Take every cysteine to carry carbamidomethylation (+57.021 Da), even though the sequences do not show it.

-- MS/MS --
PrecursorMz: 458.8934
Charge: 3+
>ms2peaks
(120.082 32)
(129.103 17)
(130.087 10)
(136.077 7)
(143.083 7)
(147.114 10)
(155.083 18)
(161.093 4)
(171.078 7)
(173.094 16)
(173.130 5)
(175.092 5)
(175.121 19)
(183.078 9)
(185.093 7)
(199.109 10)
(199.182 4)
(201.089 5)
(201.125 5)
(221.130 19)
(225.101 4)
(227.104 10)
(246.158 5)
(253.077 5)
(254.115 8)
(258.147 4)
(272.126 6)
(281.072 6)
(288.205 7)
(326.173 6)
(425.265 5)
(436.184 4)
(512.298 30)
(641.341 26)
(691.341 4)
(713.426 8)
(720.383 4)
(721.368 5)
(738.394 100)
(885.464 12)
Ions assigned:
175.121,y1 +R
288.205,y2 +L
425.265,y3 +H
512.298,y4 +S
641.341,y5 +E
738.394,y6 +P
885.464,y7 +F
201.089,b2 +EA
720.383,y6-H2O
721.368,y6-NH3
183.078,b2-H2O
173.094,a2
199.109,internal PE-CO
225.101,internal SH
227.104,internal PE
120.082,imm(F)
Assignment: EASTTFPESHLR (confidence 0.99)
Modifications: none
Molecular formula: C59H91N17O21
Precursor mass error: +0.6 ppm
Bond coverage: 8 of 11
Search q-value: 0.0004
Source protein: Gamma-interferon-inducible protein 16 (IFI16, Q16666)
Organism: Homo sapiens
Precursor neutral mass: 1373.658 Da

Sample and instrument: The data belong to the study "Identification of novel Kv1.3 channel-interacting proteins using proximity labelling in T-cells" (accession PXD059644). The sample originates from Homo sapiens. Sample details: strain: Jurkat clone E6-1; material: cells; medium: RPMI-1640 with 10% FBS. Cleaved with trypsin. Data were collected on Q Exactive. Peaks come from MaxQuant's processed lists, in which most multiply charged fragments are given as 1+.